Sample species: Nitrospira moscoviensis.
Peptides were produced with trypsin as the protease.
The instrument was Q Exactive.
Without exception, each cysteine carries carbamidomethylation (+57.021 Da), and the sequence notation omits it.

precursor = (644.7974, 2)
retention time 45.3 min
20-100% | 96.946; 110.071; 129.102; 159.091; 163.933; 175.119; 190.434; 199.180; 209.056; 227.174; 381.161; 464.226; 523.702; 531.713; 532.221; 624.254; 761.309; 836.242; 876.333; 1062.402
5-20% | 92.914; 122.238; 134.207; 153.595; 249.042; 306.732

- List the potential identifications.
  LLWDHCGMTR, almost certain

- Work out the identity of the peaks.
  {"imm. H": 110.071, "imm. W": 159.091, "y1": 175.119, "a2": 199.180, "b2": 227.174, "y6 2+": 381.161, "y4": 464.226, "y8 2+": 531.713, "y5": 624.254, "y6": 761.309, "y7": 876.333}

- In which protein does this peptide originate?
  succinate dehydrogenase (sdhA, A0A0K2GJI6), residues 508 to 517.

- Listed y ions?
  y1, y4, y5, y6, y7 and y8.